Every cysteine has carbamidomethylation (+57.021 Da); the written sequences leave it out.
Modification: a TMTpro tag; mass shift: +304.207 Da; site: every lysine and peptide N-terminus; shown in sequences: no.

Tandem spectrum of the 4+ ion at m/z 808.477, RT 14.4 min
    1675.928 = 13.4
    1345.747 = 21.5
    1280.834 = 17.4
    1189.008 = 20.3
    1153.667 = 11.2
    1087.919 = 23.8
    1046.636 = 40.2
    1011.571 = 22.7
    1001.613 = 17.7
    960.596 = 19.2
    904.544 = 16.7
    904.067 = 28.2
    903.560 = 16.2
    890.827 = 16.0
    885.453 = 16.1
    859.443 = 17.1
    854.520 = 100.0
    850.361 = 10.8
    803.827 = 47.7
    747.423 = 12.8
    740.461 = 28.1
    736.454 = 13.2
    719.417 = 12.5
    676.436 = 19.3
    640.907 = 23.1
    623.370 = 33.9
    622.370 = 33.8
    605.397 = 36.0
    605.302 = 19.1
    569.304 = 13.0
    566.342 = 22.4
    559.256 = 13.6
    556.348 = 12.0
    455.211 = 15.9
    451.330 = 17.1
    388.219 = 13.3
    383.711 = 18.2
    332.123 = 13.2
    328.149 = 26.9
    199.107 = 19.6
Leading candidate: LKPYVAAQLDVLPETFTLGDK (99%)
Mods: only the fixed ones | Monoisotopic mass: 3229.8784 Da | Explained intensity: 45% | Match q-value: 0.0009 | Source protein: Receptor-type tyrosine-protein phosphatase F (PTPRF, P10586) | Species: Homo sapiens | Residues the ladder does not order: L1-V5, L9-D10, P13-T17, D20-K21
Annotation:
854.520	b10^2
605.397	b5^2
623.370	y3
904.067	b11^2
740.461	b8^2
328.149	int. PET
640.907	b6^2
1011.571	y16^2
566.342	y2
676.436	b7^2
960.596	b12^2
1280.834	b6
736.454	y4
719.417	y4-NH3

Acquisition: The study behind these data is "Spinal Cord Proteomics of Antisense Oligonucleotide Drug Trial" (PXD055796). This sample is of Homo sapiens origin. Experimental condition: run type: fraction series; material: spinal cord tissue; extract: high-pH reversed-phase peptide fraction; fraction: 25. The protein sample was treated with trypsin for digestion. Spectra were acquired by HCD fragmentation; the instrument was Orbitrap Astral.